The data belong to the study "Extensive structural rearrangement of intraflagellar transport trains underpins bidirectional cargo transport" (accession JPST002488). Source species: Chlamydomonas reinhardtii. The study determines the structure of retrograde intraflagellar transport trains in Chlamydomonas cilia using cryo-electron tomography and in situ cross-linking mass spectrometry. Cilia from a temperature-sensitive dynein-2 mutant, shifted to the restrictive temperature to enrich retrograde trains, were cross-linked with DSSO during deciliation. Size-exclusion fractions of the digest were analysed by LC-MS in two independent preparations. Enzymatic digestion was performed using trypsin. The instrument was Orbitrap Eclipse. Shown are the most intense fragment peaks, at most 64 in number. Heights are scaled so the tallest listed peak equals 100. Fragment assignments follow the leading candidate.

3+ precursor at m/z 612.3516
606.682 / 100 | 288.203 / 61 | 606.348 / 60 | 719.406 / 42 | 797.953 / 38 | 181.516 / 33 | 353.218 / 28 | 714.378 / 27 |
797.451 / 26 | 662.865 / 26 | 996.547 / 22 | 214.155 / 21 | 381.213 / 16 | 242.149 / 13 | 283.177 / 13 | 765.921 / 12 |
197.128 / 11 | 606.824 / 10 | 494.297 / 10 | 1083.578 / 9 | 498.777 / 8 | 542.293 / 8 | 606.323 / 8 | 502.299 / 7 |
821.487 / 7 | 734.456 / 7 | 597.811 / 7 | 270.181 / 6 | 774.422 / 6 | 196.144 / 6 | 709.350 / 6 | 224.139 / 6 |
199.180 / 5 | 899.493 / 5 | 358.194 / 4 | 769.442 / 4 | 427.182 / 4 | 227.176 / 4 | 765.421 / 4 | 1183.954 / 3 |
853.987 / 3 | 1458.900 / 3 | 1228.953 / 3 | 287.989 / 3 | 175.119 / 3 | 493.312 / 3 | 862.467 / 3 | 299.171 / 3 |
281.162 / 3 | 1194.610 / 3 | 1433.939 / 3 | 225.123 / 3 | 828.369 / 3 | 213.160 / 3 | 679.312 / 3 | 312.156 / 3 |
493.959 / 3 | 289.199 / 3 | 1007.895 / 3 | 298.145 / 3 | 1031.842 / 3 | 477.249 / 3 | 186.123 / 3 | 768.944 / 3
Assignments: 175.119 (y1), 288.203 (y2), 502.299 (y4), 714.378 (y6), 899.493 (y8), 996.547 (y9), 498.777 (y9++), 1083.578 (y10), 542.293 (y10++), 606.323 (y11++), 662.865 (y12++), 719.406 (y13++), 768.944 (y14++), 797.451 (y15++), 853.987 (y16++), 242.149 (b2), 299.171 (b3), 774.422 (b15++), 1194.610 (y11-NH3), 597.811 (y11-NH3++), 224.139 (b2-H2O), 225.123 (b2-NH3), 281.162 (b3-H2O), 381.213 (b4-NH3), 493.312 (b5-H2O), 494.297 (b5-NH3), 734.456 (b7-H2O), 821.487 (b8-H2O), 765.421 (b15-H2O++), 214.155 (a2), 606.348 (prec-H2O+++), 186.123 (internal GK), 199.180 (internal LL-CO), 213.160 (internal VL), 227.176 (internal LL), 270.181 (internal LGV), 283.177 (internal PGK), 312.156 (internal PDV), 427.182 (internal PDVD), 606.682 (prec-H2O+++ isotope), 606.824 (y11++ isotope), 769.442 (y14++ isotope), 797.953 (y15++ isotope)
Match: QLGVLLQSPGKPDVDLR, probability 99%
Modified residues: none; Precursor mass error: +0.9 ppm; Share of listed intensity explained: 81%; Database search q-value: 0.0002; Source protein: Uncharacterized protein (CHLRE_04g217908v5, A0A2K3DTD6); Location: 2215-2231; Observed mass: 1834.033 Da